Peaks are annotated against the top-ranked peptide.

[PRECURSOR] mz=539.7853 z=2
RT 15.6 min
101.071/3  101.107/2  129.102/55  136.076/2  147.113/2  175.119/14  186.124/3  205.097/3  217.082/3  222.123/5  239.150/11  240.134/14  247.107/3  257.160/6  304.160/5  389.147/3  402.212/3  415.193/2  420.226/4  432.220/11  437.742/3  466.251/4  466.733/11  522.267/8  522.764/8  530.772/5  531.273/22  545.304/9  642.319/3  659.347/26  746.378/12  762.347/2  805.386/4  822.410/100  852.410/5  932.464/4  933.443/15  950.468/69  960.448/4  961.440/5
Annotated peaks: {"y6": 822.410, "y7": 950.468, "y5": 659.347, "precursor-NH3 2+": 531.273, "y7-NH3": 933.443, "b2-NH3": 240.134, "y1": 175.119, "b2-H2O": 239.150, "y7-H2O 2+": 466.733, "y3": 432.220, "y4": 545.304, "b2": 257.160, "y2": 304.160, "y7-H2O": 932.464, "b3": 420.226, "y6-NH3": 805.386, "y5-NH3": 642.319, "immonium Q": 101.071, "b3-H2O": 402.212, "y3-NH3": 415.193, "immonium Y": 136.076, "a1": 101.107}
Match: KQYNLQER
Match confidence: confident
Modifications: none
Elemental formula: C46H75N15O15
Calculated mass: 1077.5567 Da
Intensity explained: 72%
Backbone bonds with an ion: 7 of 7
Neutral mass: 1077.556 Da
Order not shown by the fragments: none

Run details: Conditions of this sample: run type: standard. The fragments were produced by HCD. Origin: chemical peptide synthesis.